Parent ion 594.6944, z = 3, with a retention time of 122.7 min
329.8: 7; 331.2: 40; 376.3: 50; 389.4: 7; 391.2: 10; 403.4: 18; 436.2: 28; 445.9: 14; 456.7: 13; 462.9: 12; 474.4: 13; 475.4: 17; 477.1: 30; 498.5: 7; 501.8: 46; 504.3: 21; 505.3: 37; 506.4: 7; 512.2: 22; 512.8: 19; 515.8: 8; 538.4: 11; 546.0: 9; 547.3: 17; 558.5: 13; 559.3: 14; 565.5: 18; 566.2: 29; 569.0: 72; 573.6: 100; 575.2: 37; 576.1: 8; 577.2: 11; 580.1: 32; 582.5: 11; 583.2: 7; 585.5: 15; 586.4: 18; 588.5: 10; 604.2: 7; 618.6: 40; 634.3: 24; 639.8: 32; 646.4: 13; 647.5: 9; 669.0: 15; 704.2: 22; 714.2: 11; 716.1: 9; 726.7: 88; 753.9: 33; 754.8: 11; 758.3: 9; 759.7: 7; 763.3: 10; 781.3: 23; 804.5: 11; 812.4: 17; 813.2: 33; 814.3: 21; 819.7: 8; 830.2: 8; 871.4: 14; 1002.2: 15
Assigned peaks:
m/z 331.2: y_3 +GVR
m/z 547.3: y_5 +TN[Deamidated]
m/z 646.4: y_6 +V
m/z 329.8: b_2(2+) +[TMT6plex]-K[TMT6plex]A
m/z 403.4: b_3(2+) +F
m/z 477.1: b_4(2+) +F
m/z 569.0: b_6(2+) +AL
m/z 618.6: b_7(2+) +V
m/z 669.0: b_8(2+) +T
m/z 726.7: b_9(2+) +N[Deamidated]
m/z 804.5: b_11(2+) +GV
m/z 559.3: a_1
Top hit: [TMT6plex]-K[TMT6plex]AFFALVTN[Deamidated]GVR
Conf.: 0.99
Molecular formula: C78[13C]8H138N18[15N]2O20 | Calculated monoisotopic mass: 1781.0605 Da | Intensity explained: 27% | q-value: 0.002 | Protein's organism: Homo sapiens | Neutral mass: 1781.061 Da | Residues whose order the peaks leave open: K1-A2, A5-L6, G10-V11

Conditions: The sample material stems from Homo sapiens. The proteins were cleaved with trypsin. Instrument used: Orbitrap Fusion. Fragmentation used: CID. Fragments were measured at unit resolution, so match them within 0.5 m/z.